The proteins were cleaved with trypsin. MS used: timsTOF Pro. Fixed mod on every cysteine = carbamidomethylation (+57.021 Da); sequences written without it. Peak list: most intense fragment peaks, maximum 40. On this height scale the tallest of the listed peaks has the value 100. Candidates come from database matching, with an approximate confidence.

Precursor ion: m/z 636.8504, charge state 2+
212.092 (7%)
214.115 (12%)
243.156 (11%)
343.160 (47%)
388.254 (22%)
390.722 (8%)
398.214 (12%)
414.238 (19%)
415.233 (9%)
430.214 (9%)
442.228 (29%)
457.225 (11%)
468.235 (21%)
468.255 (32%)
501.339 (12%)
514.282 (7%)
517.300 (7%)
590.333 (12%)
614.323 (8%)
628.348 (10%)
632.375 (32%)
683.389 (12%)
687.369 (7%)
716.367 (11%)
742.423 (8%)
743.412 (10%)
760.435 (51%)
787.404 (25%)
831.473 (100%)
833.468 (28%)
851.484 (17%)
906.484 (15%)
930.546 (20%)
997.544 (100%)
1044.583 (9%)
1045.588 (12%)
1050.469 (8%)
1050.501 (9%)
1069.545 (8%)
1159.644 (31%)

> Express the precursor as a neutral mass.
It is 1271.686 Da, since (m/z − 1.00728) × 2 gives that value.

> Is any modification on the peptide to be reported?
The answer is no.

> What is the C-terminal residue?
K, lysine.

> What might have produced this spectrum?
DLNVAQMIQLK
Reliability: 0.99

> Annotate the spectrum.
343.160 b3 | 388.254 y3 | 430.214 int(VAQM) | 442.228 b4 | 501.339 y4 | 514.282 y9-NH3++ | 632.375 y5 | 743.412 y6-NH3 | 760.435 y6 | 831.473 y7 | 930.546 y8 | 1044.583 y9 | 1045.588 y9 M+1

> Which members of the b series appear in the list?
b3 and b4.